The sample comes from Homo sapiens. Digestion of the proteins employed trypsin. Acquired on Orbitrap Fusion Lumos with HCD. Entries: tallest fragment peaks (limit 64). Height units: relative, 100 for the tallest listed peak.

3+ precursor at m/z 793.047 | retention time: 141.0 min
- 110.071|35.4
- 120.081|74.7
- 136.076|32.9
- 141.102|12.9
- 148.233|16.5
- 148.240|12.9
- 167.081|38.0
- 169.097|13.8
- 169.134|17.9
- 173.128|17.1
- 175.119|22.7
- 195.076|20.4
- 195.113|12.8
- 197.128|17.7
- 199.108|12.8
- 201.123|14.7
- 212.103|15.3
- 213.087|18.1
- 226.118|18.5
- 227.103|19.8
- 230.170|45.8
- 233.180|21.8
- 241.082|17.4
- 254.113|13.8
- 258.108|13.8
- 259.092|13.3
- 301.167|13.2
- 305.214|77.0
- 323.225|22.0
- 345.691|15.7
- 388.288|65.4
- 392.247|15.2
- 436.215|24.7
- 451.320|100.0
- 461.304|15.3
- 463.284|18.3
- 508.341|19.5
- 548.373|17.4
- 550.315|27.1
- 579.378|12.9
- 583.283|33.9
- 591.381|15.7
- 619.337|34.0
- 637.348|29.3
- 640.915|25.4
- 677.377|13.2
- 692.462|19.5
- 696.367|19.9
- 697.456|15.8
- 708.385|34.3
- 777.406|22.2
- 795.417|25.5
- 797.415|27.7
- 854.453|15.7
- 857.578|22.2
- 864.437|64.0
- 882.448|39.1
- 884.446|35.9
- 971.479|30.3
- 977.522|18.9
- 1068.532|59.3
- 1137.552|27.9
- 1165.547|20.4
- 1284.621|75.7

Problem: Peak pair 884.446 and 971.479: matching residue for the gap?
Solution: Gap: 87.033 | Match: serine (S) | Residue mass: 87.032

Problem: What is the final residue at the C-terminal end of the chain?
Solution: Arginine, R.

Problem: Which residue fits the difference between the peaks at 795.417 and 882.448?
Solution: The observed gap, 87.031, agrees with the residue mass of serine (S), 87.032.

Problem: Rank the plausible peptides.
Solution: (tmtpro)-SASSASSLFS(ph)PSSTLFSSSR
Assignment confidence: 0.99

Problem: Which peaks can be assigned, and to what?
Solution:
- y1, 175.119
- y4, 436.215
- y5, 583.283
- y6, 696.367
- y7, 797.415
- y8, 884.446
- y9, 971.479
- y10, 1068.532
- b1, 392.247
- b2, 463.284
- b3, 550.315
- b4, 637.348
- b5, 708.385
- b6, 795.417
- b7, 882.448
- y11-H3PO4, 1137.552
- y12-H3PO4, 1284.621
- b4-H2O, 619.337
- b6-H2O, 777.406
- b7-H2O, 864.437
- b8-H2O, 977.522
- a7, 854.453
- internal SL-CO, 173.128
- internal SL, 201.123
- immonium F, 120.081
- intact tag, 305.214

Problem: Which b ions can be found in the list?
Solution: b1, b2, b3, b4, b5, b6 and b7.

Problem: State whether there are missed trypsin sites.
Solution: The peptide contains none.